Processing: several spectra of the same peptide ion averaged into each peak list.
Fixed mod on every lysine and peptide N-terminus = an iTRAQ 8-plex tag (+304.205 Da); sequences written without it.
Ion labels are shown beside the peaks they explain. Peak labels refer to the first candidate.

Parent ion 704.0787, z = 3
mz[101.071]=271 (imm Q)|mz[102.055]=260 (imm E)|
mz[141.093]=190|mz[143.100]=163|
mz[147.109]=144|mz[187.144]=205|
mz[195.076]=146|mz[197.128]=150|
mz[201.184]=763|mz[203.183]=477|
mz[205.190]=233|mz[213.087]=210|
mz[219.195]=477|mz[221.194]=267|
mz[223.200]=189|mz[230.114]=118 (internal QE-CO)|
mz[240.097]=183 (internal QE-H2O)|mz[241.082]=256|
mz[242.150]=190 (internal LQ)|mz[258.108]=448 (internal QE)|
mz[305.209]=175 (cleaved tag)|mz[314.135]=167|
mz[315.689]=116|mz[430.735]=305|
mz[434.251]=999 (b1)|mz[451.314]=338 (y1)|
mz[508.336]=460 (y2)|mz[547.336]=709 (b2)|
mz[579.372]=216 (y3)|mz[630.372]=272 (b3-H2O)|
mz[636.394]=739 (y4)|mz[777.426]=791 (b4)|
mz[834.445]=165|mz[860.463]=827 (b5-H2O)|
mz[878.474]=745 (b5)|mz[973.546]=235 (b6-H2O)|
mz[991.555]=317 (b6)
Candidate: ELTETLQEIIGAGK (0.99)
Modified residues: only the fixed ones; Chemical formula: C79[13C]14H160N22[15N]2O30; Monoisotopic mass: 2109.2143 Da; Matched intensity: 64%; Bonds covered: 9 of 13; Protein match: ATP synthase subunit O, mitochondrial (At5g13450, Q96251); Location: 176-189; Protein's organism: Arabidopsis thaliana; Order taken from the database: T3-E4, Q7-I10

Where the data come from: Derived from Arabidopsis thaliana. MS2 fragmentation method: HCD.